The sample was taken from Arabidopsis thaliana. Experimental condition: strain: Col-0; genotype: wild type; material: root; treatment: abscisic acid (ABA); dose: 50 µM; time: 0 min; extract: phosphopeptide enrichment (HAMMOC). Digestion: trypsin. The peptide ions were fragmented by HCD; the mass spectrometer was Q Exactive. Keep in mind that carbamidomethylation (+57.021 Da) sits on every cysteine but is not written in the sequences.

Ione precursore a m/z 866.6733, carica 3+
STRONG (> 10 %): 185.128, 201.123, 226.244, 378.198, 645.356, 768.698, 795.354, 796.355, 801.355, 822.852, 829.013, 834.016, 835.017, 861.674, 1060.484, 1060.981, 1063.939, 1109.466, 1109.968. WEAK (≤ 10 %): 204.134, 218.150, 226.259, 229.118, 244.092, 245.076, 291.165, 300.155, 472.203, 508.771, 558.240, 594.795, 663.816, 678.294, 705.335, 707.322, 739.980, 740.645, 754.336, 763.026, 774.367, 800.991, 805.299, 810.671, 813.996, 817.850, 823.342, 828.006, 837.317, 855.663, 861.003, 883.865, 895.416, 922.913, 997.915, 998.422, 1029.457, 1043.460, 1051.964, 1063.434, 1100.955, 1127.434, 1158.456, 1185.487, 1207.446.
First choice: AIDEESLHT[Phospho]S[Phospho]S[Phospho]GDNEKPAVSSGK (0.55) or AIDEES[Phospho]LHTS[Phospho]S[Phospho]GDNEKPAVSSGK (0.25) or AIDEES[Phospho]LHT[Phospho]SS[Phospho]GDNEKPAVSSGK (0.15) or AIDEES[Phospho]LHT[Phospho]S[Phospho]SGDNEKPAVSSGK (0.05)
Too few site-determining ions to place the modification firmly.
Peaks accounted for for the first candidate: 645.356 = y7, 834.016 = parent-H3PO4(3+), 185.128 = b2, 378.198 = y4, 300.155 = b3, 805.299 = y21(3+), 508.771 = y10(2+), 861.003 = parent-NH3(3+), 1207.446 = y21(2+), 1158.456 = y21-H3PO4(2+), 594.795 = y12(2+), 678.294 = y13(2+), 204.134 = y2, 558.240 = b5, 895.416 = b8, 291.165 = y3